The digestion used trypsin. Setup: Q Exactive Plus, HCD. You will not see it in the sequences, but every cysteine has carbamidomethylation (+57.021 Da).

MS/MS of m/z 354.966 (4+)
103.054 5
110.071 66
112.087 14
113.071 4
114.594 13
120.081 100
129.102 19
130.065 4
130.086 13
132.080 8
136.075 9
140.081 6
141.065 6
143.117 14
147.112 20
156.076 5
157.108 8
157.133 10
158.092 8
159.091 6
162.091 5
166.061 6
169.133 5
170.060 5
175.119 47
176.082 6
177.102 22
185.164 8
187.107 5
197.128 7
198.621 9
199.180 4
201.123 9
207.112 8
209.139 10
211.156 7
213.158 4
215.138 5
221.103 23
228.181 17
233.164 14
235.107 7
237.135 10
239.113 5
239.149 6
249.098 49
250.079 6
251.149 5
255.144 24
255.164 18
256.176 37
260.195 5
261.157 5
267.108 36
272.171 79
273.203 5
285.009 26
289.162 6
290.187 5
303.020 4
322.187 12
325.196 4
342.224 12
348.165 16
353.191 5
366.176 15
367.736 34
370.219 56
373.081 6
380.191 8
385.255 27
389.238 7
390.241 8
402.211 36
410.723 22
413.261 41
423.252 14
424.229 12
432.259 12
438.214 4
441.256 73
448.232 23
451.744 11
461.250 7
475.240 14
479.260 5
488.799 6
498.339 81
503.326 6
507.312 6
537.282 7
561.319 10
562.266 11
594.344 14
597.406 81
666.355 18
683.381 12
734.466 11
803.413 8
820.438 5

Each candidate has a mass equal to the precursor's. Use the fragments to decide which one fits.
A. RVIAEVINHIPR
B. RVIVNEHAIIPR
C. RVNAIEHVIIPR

C, namely RVNAIEHVIIPR.

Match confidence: very high, 99%
Peaks accounted for:
ion	m/z
y1	175.12
y2	272.17
y3	385.26
y4	498.34
y5	597.41
y6	734.47
y6²⁺	367.74
y7²⁺	432.26
y8²⁺	488.80
b2	256.18
b3	370.22
b4	441.26
b6	683.38
b7	820.44
b7²⁺	410.72
y1-H2O	157.11
y1-NH3	158.09
y2-NH3	255.14
b2-NH3	239.15
b2-NH3²⁺	120.08
b3-NH3	353.19
b3-NH3²⁺	177.10
b4-NH3	424.23
b6-NH3	666.36
b7-NH3	803.41
b7-NH3²⁺	402.21
b8-NH3²⁺	451.74
a2	228.18
a3	342.22
a4	413.26
int(VI-CO)	185.16
int(HV-CO)	209.14
int(VI)	213.16
int(HV)	237.14
int(EH-CO)	239.11
int(EH-H2O)	249.10
int(EH)	267.11
int(EHV-H2O)	348.17
int(EHV)	366.18
int(IEH)	380.19
int(IEHV)	479.26
Imm-H	110.07
Imm-R-NH3	112.09